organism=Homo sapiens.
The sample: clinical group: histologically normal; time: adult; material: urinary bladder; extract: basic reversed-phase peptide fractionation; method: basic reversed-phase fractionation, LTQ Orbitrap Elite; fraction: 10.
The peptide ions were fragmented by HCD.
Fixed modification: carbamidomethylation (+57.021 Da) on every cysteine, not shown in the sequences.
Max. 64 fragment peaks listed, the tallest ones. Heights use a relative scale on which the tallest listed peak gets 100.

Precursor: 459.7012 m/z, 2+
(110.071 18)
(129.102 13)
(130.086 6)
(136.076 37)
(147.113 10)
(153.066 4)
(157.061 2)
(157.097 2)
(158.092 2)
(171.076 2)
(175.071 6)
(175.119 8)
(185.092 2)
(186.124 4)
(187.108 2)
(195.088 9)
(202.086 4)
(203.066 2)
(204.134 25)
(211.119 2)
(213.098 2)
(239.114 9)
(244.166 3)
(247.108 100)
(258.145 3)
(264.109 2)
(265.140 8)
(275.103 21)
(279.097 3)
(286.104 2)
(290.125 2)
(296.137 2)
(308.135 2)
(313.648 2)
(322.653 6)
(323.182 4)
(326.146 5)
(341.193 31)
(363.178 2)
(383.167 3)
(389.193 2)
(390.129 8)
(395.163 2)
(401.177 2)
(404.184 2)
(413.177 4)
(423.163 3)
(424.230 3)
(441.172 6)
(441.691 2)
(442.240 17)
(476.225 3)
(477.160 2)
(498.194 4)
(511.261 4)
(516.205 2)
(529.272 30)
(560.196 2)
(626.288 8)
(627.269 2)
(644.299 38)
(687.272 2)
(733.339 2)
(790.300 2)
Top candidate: [-17.0265]-QYDSTHGK - 0.99
Formula: C39H55N11O15 | Monoisotopic mass: 917.3879 Da | Explained intensity: 87% | Cleavages seen: 7 of 7 | From protein: Glyceraldehyde-3-phosphate dehydrogenase (GAPDH, P04406) | Protein positions: 48-55 | Neutral mass: 917.388 Da
Fragment matches: 247.108 a2, 644.299 y6, 136.076 immonium Y, 341.193 y3, 529.272 y5, 204.134 y2, 275.103 b2, 110.071 immonium H, 442.240 y4, 129.102 y1-H2O, 147.113 y1, 239.114 internal TH, 195.088 internal HG, 626.288 y6-H2O, 265.140 y5++, 390.129 b3, 322.653 y6++, 130.086 y1-NH3, 175.071 internal DS-CO, 441.172 internal DSTH, 326.146 internal STH, 186.124 y2-H2O, 323.182 y3-H2O, 511.261 y5-H2O, 383.167 internal STHG, 279.097 internal YD, 424.230 y4-H2O, 313.648 y6-H2O++, 203.066 internal DS, 404.184 y7++, 308.135 internal STH-H2O, 187.108 y2-NH3, 296.137 internal THG, 477.160 b4, 627.269 y6-NH3, 560.196 b5-H2O, 211.119 internal TH-CO